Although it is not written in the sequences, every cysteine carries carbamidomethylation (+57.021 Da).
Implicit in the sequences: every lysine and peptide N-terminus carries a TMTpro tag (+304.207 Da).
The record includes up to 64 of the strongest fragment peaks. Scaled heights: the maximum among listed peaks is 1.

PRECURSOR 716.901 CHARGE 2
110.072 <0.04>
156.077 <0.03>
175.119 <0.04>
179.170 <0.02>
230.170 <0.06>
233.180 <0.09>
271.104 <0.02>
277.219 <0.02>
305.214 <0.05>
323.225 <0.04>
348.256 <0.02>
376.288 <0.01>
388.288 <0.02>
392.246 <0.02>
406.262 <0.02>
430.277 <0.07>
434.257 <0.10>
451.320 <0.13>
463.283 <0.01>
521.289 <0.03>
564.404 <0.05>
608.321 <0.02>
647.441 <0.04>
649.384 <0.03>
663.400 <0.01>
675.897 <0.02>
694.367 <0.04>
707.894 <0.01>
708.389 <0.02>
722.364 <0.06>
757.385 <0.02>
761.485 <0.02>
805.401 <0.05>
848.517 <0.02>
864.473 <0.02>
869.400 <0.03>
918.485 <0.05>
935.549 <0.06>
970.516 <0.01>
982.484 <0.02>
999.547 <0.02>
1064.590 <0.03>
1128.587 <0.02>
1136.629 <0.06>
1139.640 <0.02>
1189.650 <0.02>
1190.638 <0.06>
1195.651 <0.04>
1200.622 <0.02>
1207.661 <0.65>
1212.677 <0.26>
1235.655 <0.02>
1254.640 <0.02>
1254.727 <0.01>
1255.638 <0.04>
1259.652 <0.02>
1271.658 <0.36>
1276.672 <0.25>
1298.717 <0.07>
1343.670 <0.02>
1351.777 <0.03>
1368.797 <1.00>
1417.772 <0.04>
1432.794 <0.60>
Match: ESSNM(ox)LK (confidence 90%)
Formula: C48[13C]14H107N11[15N]4O20S | Monoisotopic mass: 1431.7889 Da | Bond coverage: 6 of 6 | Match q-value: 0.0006 | Source protein: Versican core protein (LOC103057662, A0A9F5IU45) | Observed mass: 1431.787 Da | Order not fixed by the main ion series: none
Assignments: 451.320 [y1 +K], 564.404 [y2 +L], 999.547 [y6], 434.257 [b1 +E], 521.289 [b2 +S], 608.321 [b3 +S], 722.364 [b4 +N], 869.400 [b5 +M(ox)], 982.484 [b6 +L], 647.441 [y3-CH4SO], 761.485 [y4-CH4SO], 848.517 [y5-CH4SO], 935.549 [y6-CH4SO], 805.401 [b5-CH4SO], 918.485 [b6-CH4SO], 406.262 [a1], 694.367 [a4], 707.894 [prec-H2O 2+], 708.389 [prec-NH3 2+], 1432.794 [prec], 305.214 [tag ion]

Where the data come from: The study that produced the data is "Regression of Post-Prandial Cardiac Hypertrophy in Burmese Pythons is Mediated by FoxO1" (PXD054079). The biological source of the sample is Python bivittatus. Sample conditions: material: heart ventricle tissue; mixed: pooled feeding timepoints (TMT multiplex). enzyme=trypsin. MS used: Q Exactive HF-X. Note that fragments of known charge are reported as if singly charged.